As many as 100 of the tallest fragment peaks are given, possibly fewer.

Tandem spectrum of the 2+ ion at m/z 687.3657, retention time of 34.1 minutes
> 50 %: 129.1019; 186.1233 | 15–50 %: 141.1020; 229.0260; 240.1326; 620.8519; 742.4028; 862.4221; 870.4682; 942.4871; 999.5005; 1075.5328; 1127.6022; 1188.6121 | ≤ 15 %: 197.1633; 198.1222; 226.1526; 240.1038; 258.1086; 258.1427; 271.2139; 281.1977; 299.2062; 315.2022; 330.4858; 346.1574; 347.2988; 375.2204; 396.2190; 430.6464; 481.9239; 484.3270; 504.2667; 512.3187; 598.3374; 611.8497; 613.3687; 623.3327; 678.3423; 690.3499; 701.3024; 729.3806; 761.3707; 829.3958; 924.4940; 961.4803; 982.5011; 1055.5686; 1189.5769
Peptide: (+57.02)-KLNVTEQEKID
How sure: 0.65
Competing matches: K(+57.02)LNVTEQEKID, 0.25
Peak annotations (best match): 186.1233 (b1), 240.1326 (EK-H2O internal), 258.1086 (EQ internal), 258.1427 (EK internal), 271.2139 (a2), 281.1977 (b2-H2O), 299.2062 (b2), 375.2204 (y3), 396.2190 (b3-NH3), 484.3270 (a4), 504.2667 (y4), 512.3187 (b4), 611.8497 (b10-H2O^2+), 613.3687 (b5), 620.8519 (b10^2+), 742.4028 (b6), 761.3707 (y6), 862.4221 (y7), 870.4682 (b7), 961.4803 (y8), 982.5011 (b8-NH3), 999.5005 (b8), 1075.5328 (y9), 1127.6022 (b9), 1188.6121 (y10)

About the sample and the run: Derived from Homo sapiens. The sample: material: frontal cortex; clinical group: Alzheimer's disease. The peptides come from proteins digested with Lys-N. Instrument = Orbitrap Eclipse; fragmentation = HCD.